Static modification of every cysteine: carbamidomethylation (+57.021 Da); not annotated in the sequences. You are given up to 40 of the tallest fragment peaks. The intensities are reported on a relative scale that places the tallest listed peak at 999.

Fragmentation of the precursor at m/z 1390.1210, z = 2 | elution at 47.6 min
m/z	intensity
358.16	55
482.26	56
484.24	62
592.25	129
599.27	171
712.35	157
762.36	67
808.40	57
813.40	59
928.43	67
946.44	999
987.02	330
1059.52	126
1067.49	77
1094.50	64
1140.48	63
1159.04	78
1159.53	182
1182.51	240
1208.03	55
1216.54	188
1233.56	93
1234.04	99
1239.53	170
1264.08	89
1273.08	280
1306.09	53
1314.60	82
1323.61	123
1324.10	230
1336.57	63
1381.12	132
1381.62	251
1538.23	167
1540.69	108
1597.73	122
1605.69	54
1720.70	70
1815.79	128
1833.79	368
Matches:
1) ELASVNGHSGDDGPPGDDLPSGIEDITD: 99%
PTMs: none
Formula: C114H175N31O50
Precursor mass error: +6.1 ppm
Bond coverage: 14 of 27
Organism: Homo sapiens
Neutral mass: 2778.227 Da
Ions assigned:
mz,ion
592.25,y5
762.36,y7 +GI
946.44,y9 +PS
1059.52,y10 +L
1540.69,y15
1597.73,y16 +G
1140.48,y23^2
808.40,b8
1067.49,b11 +SGD
1182.51,b12 +D
1239.53,b13 +G
1336.57,b14 +P
1605.69,b17 +PGD
1720.70,b18 +D
1833.79,b19 +L
1094.50,b23^2
1216.54,b25^2 +ED
1273.08,b26^2 +I
1323.61,b27^2 +T
928.43,y9-H2O
482.26,b5-H2O
1815.79,b19-H2O
1208.03,b25-NH3^2
1264.08,b26-H2O^2
1314.60,b27-H2O^2
1381.12,precursor-H2O^2
1381.62,precursor-NH3^2
358.16,internal IED
484.24,internal PSGIE
599.27,internal PSGIED

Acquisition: Taxonomy: Homo sapiens. Spectra were acquired by HCD fragmentation.